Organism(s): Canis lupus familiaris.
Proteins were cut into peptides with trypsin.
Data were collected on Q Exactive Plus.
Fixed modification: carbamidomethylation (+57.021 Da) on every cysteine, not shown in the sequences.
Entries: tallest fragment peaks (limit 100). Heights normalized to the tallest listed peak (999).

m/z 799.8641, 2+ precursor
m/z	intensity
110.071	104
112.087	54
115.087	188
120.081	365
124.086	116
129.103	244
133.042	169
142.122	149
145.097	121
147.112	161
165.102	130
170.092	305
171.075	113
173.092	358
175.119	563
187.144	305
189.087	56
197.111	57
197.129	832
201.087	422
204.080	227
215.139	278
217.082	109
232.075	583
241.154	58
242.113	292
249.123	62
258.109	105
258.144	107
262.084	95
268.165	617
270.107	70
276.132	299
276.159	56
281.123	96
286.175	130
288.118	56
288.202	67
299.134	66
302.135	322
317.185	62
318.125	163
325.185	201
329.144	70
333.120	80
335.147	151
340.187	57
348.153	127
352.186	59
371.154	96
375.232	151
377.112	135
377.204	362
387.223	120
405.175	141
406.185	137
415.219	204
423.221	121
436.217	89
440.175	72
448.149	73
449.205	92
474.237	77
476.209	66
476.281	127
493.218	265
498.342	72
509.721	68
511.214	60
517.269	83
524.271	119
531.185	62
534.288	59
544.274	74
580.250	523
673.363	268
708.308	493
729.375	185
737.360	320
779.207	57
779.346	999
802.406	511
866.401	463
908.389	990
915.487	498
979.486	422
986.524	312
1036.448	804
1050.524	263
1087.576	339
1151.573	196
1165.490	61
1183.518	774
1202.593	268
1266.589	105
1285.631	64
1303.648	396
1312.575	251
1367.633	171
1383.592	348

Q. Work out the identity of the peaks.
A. y1+ (175.12), y2+ (288.20), y3+ (375.23), y4+ (476.28), y6+ (737.36), y7+ (866.40), y8+ (979.49), y9+ (1050.52), y10+ (1151.57), y11+ (1266.59), y12+ (1367.63), b2+ (232.08), b3+ (333.12), b4+ (448.15), y6-CH4SO+ (673.36), y7-CH4SO+ (802.41), y8-CH4SO+ (915.49), y9-CH4SO+ (986.52), y10-CH4SO+ (1087.58), y11-CH4SO+ (1202.59), y12-CH4SO+ (1303.65), b5-H2O+ (531.19), a2+ (204.08), immonium R-NH3 (112.09), immonium C(cam) (133.04)

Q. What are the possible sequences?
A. ACTDTALENM(+15.99)TSLR (confidence 99%)
Probably mixed in: LTAEFQEAQSSACR [z=2] - b2+ (215.14), b3+ (286.18), y2+ (335.15), y3+ (406.19), b4+ (415.22), y4+ (493.22), y5+ (580.25), y6+ (708.31), y7+ (779.35), y8+ (908.39), y9+ (1036.45), y10+ (1183.52), y12+ (1383.59)